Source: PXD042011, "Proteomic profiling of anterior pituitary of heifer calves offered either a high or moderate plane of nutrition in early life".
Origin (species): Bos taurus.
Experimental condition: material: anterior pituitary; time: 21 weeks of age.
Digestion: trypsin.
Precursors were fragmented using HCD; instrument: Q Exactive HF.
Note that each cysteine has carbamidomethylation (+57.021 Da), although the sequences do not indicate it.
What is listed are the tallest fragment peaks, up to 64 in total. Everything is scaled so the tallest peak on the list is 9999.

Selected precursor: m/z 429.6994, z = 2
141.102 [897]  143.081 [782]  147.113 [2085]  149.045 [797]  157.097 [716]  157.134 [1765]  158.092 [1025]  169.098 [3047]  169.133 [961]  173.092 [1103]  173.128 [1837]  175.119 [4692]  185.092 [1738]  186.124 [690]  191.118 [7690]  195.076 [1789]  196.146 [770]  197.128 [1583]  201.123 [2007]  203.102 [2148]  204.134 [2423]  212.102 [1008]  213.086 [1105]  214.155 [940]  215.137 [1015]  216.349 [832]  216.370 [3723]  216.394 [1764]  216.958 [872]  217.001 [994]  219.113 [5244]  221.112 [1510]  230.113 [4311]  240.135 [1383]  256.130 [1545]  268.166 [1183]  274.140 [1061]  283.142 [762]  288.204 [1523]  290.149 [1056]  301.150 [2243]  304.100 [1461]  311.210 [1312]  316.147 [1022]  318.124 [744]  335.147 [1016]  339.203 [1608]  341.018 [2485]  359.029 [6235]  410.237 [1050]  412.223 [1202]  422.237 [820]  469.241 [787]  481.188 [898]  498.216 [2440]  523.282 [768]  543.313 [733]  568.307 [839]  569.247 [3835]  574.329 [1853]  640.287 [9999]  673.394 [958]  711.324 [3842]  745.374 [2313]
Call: FAAAYCR (firm)
Calculated mass: 857.3854 Da; Mass error: -1.4 ppm; Matched intensity: 35%; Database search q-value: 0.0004; Protein's organism: Bos taurus
Marked peaks: [(640.287, "y5"), (191.118, "a2"), (219.113, "b2"), (175.119, "y1"), (711.324, "y6"), (569.247, "y4"), (498.216, "y3"), (290.149, "b3"), (158.092, "y1-NH3"), (335.147, "y2"), (481.188, "y3-NH3"), (318.124, "y2-NH3")]